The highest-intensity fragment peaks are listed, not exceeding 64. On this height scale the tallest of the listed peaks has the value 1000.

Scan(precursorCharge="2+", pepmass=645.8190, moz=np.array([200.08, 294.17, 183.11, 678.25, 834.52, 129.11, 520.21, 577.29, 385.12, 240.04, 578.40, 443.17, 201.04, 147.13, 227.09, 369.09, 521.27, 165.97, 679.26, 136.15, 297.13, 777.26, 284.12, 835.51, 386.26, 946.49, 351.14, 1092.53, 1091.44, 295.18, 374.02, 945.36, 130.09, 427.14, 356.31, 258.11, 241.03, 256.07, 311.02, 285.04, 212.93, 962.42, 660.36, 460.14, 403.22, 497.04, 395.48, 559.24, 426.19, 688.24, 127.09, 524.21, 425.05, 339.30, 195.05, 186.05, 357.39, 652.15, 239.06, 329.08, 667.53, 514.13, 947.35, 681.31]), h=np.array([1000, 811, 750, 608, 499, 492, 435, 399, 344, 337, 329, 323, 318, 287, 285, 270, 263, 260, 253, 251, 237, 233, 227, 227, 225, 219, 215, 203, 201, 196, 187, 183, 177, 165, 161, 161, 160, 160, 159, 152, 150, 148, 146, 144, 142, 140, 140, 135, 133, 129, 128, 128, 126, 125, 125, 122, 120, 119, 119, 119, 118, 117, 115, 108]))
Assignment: AQEQGVTGPEFK
Posterior probability: 99%
Intensity explained: 45%
Bonds covered: 9 of 11
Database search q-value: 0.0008
Source protein: Kinesin-like protein KIF21B (Kif21b, F1M5N7)
Precursor neutral mass: 1289.623 Da
Fragment assignments: y1 = 147.13; y2 = 294.17; y4 = 520.21; y5 = 577.29; y6 = 678.25; y7 = 777.26; y8 = 834.52; y9 = 962.42; y10 = 1091.44; b2 = 200.08; b3 = 329.08; b5 = 514.13; y1-18 = 129.11; y5-18 = 559.24; y6-18 = 660.36; b2-17 = 183.11; b3-18 = 311.02; y6 M+1 = 679.26; y8 M+1 = 835.51

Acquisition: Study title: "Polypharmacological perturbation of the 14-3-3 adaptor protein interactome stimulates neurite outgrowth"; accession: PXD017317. This one is from Rattus norvegicus. Recorded for this sample: material: cortical neuron lysate; time: 7 days in vitro; extract: GST-14-3-3 epsilon pull-down. Protease used: trypsin. The measurements were made on Orbitrap Fusion. Low-resolution MS/MS; allow 0.5 m/z on fragment masses.